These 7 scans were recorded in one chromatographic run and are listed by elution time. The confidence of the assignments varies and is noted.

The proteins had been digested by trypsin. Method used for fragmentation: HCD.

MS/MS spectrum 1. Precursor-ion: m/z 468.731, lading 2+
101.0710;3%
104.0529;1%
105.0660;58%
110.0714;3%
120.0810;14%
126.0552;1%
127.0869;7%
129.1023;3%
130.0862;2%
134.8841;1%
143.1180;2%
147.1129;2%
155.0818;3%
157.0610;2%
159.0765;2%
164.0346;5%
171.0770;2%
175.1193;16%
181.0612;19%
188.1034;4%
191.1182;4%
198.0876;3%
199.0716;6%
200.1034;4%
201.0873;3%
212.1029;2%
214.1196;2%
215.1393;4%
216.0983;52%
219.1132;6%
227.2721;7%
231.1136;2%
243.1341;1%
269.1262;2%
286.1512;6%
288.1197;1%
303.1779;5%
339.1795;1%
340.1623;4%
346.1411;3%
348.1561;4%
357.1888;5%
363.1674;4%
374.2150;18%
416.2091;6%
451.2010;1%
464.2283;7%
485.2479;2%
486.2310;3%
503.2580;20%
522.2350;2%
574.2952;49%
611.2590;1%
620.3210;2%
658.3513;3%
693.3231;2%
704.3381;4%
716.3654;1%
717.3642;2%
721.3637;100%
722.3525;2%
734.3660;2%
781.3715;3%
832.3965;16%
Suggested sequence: SQFAEAQR
Posterior probability: 99%
Lower-ranked matches: none in contention
Ion assignments: {"721.36": "y(6)", "216.10": "b(2)", "574.30": "y(5)", "503.26": "y(4)", "374.22": "y(3)", "175.12": "y(1)", "832.40": "y(7)-NH3", "120.08": "Imm-F", "286.15": "y(2)-NH3", "219.11": "int. FA", "416.21": "y(7)-H2O^2", "199.07": "b(2)-NH3", "303.18": "y(2)", "357.19": "y(3)-NH3", "704.34": "y(6)-NH3", "191.12": "int. FA-CO", "200.10": "int. AQ", "363.17": "b(3)", "348.16": "int. FAE", "188.10": "a(2)", "201.09": "int. AE", "346.14": "b(3)-NH3", "486.23": "y(4)-NH3", "198.09": "b(2)-H2O", "101.07": "Imm-Q", "485.25": "y(4)-H2O"}

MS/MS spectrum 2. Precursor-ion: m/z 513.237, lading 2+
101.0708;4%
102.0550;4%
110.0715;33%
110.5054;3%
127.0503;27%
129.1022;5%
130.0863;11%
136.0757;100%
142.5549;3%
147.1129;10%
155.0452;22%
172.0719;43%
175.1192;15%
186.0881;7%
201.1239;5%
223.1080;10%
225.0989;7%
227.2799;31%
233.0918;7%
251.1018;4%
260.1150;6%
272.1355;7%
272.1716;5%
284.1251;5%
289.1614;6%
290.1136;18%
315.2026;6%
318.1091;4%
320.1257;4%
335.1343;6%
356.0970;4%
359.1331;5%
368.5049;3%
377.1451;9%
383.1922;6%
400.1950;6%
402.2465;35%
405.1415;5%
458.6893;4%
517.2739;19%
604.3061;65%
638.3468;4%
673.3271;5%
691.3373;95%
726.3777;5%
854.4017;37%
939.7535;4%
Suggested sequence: GNYSSDLNR
Posterior probability: 99%
Lower-ranked matches: none in contention
Ion assignments: {"136.08": "Imm-Y", "691.34": "y(6)", "604.31": "y(5)", "172.07": "b(2)", "854.40": "y(7)", "402.25": "y(3)", "155.05": "b(2)-NH3", "517.27": "y(4)", "175.12": "y(1)", "223.11": "int. YS-CO", "233.09": "int. YS-H2O", "272.14": "y(2)-NH3", "335.13": "b(3)", "289.16": "y(2)", "673.33": "y(6)-H2O", "405.14": "b(4)-NH3", "318.11": "b(3)-NH3", "251.10": "int. YS"}

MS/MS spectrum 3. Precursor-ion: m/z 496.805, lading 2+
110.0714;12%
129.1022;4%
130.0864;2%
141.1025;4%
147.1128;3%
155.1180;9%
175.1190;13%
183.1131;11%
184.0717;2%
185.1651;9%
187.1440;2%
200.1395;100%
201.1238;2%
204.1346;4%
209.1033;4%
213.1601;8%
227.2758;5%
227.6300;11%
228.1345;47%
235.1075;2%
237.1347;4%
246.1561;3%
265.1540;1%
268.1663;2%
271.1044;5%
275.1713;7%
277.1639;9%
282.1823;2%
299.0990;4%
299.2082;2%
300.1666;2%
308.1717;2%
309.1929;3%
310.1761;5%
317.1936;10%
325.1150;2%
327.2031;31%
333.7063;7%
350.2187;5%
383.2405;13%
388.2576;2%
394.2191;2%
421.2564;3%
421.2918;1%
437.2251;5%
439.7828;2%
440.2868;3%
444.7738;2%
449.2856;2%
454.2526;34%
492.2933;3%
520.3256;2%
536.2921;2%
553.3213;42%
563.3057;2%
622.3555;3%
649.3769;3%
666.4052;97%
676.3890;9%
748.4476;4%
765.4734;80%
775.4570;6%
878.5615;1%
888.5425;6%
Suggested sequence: NLVLVHAAR
Posterior probability: 50%
Lower-ranked matches: NIVLVHAAR, probability 50%
These differ only by I and L, which have the same mass.
Ion assignments, taking the likeliest candidate: {"200.14": "a(2)", "666.41": "y(6)", "765.47": "y(7)", "228.13": "b(2)", "553.32": "y(5)", "454.25": "y(4)", "327.20": "b(3)", "383.24": "y(7)^2", "175.12": "y(1)", "110.07": "Imm-H", "227.63": "y(4)^2", "317.19": "y(3)", "185.17": "int. LV-CO", "277.16": "y(5)^2", "213.16": "int. LV", "333.71": "y(6)^2", "437.23": "y(4)-NH3", "350.22": "int. LVH", "310.18": "b(3)-NH3", "209.10": "int. HA", "237.13": "int. VH", "748.45": "y(7)-NH3", "421.26": "int. LVHA", "649.38": "y(6)-NH3", "440.29": "b(4)", "246.16": "y(2)", "309.19": "b(3)-H2O", "299.21": "a(3)", "308.17": "int. VHA", "536.29": "y(5)-NH3", "449.29": "int. VLVH", "439.78": "y(8)^2", "300.17": "y(3)-NH3", "878.56": "y(8)"}

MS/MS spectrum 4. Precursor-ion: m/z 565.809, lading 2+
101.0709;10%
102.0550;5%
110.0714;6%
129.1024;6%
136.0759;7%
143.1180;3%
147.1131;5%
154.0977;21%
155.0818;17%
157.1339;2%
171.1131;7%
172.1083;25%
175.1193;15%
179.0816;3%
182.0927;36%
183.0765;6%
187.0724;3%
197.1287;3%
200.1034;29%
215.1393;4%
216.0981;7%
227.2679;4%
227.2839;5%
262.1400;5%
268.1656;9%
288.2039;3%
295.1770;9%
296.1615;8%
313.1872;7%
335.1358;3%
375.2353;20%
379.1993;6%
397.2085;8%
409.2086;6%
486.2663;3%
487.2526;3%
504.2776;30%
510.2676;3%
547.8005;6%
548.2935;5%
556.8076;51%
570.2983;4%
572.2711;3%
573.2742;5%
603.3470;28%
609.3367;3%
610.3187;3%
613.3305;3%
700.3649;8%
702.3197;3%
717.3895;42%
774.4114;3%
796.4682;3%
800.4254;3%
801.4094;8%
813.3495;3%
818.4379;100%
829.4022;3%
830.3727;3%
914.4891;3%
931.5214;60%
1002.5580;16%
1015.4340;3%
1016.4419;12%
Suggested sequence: QAITNVESIR
Posterior probability: 90%
Lower-ranked matches: none in contention
Ion assignments: {"818.44": "y(7)", "931.52": "y(8)", "556.81": "prec-H2O^2", "717.39": "y(6)", "182.09": "b(2)-H2O", "504.28": "y(4)", "200.10": "b(2)", "603.35": "y(5)", "172.11": "a(2)", "375.24": "y(3)", "1002.56": "y(9)", "175.12": "y(1)", "101.07": "a(1)", "295.18": "b(3)-H2O", "397.21": "b(4)-NH3", "700.36": "y(6)-NH3", "296.16": "b(3)-NH3", "801.41": "y(7)-NH3", "313.19": "b(3)", "216.10": "int. TN", "183.08": "b(2)-NH3", "102.06": "Imm-E", "215.14": "int. IT", "288.20": "y(2)", "609.34": "b(6)-H2O", "914.49": "y(8)-NH3", "510.27": "b(5)-H2O", "800.43": "y(7)-H2O", "486.27": "y(4)-H2O", "197.13": "int. IT-H2O", "487.25": "y(4)-NH3", "610.32": "b(6)-NH3"}

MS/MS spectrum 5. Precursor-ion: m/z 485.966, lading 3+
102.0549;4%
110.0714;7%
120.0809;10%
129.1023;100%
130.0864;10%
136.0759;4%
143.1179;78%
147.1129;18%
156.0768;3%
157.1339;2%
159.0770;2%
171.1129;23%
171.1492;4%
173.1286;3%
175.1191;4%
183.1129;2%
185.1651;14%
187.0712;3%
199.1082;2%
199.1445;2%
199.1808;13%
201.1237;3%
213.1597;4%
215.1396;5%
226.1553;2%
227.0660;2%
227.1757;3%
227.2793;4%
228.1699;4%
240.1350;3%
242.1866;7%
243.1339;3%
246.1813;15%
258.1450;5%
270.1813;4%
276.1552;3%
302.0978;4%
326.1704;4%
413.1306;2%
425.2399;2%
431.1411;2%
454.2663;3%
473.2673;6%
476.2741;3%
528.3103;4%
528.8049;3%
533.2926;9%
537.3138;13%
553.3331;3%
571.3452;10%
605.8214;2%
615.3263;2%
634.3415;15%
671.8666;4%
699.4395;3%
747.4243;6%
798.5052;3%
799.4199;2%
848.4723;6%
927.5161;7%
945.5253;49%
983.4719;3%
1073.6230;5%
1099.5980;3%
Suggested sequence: AVVIKPTLTGSLEK
Posterior probability: 99%
Lower-ranked matches: none in contention
Ion assignments: {"129.10": "y(1)-H2O", "143.12": "a(2)", "945.53": "y(9)", "171.11": "b(2)", "147.11": "y(1)", "634.34": "y(6)", "185.17": "int. VI-CO", "537.31": "y(10)^2", "130.09": "y(1)-NH3", "533.29": "y(5)", "927.52": "y(9)-H2O", "242.19": "a(3)", "848.47": "y(8)", "473.27": "y(9)^2", "747.42": "y(7)", "1073.62": "y(10)", "215.14": "int. TL", "258.15": "y(2)-H2O", "102.05": "Imm-E", "270.18": "b(3)", "171.15": "int. VV-CO", "528.31": "y(10)-H2O^2", "213.16": "int. VI", "243.13": "int. LE", "276.16": "y(2)", "173.13": "int. SL-CO", "528.80": "y(10)-NH3^2", "476.27": "y(4)", "201.12": "int. SL", "183.11": "int. SL-H2O", "159.08": "int. TG", "199.14": "int. VV", "226.16": "int. KP", "199.11": "int. PT"}

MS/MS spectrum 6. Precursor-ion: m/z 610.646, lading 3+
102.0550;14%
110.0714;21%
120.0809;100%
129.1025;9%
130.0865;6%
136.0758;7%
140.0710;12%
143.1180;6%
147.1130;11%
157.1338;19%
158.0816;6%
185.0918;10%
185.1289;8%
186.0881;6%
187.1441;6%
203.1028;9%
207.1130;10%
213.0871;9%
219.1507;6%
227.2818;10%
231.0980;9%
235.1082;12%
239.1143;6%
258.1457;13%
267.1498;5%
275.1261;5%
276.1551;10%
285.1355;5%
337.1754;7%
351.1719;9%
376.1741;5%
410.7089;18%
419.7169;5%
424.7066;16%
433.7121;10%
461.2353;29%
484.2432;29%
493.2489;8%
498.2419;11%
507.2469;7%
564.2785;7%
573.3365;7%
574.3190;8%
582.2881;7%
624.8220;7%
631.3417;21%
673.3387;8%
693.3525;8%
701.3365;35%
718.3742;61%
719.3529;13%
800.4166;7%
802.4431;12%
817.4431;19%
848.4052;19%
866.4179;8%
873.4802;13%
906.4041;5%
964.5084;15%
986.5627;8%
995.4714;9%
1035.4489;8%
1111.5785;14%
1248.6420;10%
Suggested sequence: ETITHHFFVSGIGQEK
Posterior probability: 99%
Lower-ranked matches: none in contention
Ion assignments: {"120.08": "Imm-F", "718.37": "y(7)", "701.34": "b(6)-H2O", "461.24": "y(4)", "110.07": "Imm-H", "631.34": "y(6)", "848.41": "b(7)-H2O", "817.44": "y(8)", "424.71": "b(7)-H2O^2", "964.51": "y(9)", "1111.58": "y(10)", "102.06": "a(1)", "258.15": "y(2)-H2O", "719.35": "b(6)", "147.11": "y(1)", "498.24": "b(8)-H2O^2", "433.71": "b(7)^2", "276.16": "y(2)", "1248.64": "y(11)", "995.47": "b(8)-H2O", "213.09": "b(2)-H2O", "351.17": "b(6)-H2O^2", "231.10": "b(2)", "129.10": "y(1)-H2O", "203.10": "a(2)", "693.35": "y(12)^2", "574.32": "y(5)", "866.42": "b(7)", "800.42": "y(14)^2", "624.82": "y(11)^2", "507.25": "b(8)^2", "564.28": "b(5)-H2O", "582.29": "b(5)", "239.11": "int. TH", "186.09": "int. GQ", "130.09": "y(1)-NH3", "376.17": "int. THH", "285.14": "int. HF", "275.13": "int. HH"}
Another precursor seems to contribute: AYLATQGVEIR (2+), giving b(2) 235.11, y(5) 573.34, y(7) 802.44, y(8) 873.48, y(9) 986.56

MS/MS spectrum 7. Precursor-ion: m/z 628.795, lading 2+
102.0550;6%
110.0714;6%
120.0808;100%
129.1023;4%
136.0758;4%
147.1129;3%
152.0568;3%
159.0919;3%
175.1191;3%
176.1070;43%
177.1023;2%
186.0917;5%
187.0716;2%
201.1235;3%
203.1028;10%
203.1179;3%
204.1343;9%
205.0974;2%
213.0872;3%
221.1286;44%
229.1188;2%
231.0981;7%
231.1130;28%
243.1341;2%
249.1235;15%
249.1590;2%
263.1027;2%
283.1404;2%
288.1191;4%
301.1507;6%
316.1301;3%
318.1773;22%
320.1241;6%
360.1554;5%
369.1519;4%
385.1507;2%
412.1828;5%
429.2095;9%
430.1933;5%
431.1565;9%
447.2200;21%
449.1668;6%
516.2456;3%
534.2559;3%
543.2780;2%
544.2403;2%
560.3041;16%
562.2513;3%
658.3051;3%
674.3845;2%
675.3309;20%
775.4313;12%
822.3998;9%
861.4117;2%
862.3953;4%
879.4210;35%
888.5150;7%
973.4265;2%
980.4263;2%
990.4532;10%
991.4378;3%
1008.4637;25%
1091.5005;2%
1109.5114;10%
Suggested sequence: FTEGFDIENGK
Posterior probability: 99%
Lower-ranked matches: none in contention
Ion assignments: {"120.08": "Imm-F", "221.13": "a(2)", "879.42": "y(8)", "231.11": "b(2)-H2O", "1008.46": "y(9)", "318.18": "y(3)", "447.22": "y(4)", "675.33": "y(6)", "560.30": "y(5)", "249.12": "b(2)", "990.45": "y(9)-H2O", "1109.51": "y(10)", "203.10": "int. TE-CO", "822.40": "y(7)", "204.13": "y(2)", "429.21": "y(4)-H2O", "231.10": "int. TE", "102.06": "Imm-E", "320.12": "int. GFD", "301.15": "y(3)-NH3", "449.17": "int. EGFD", "360.16": "b(3)-H2O", "430.19": "y(4)-NH3", "129.10": "y(1)-H2O", "862.40": "y(8)-NH3", "288.12": "int. TEG", "147.11": "y(1)", "991.44": "y(9)-NH3", "201.12": "int. DI-CO", "213.09": "int. TE-H2O", "658.31": "y(6)-NH3", "187.07": "int. EG", "543.28": "y(5)-NH3", "177.10": "int. GF-CO", "229.12": "int. DI", "205.10": "int. GF", "861.41": "y(8)-H2O", "243.13": "int. IE", "1091.50": "y(10)-H2O", "263.10": "int. FD"}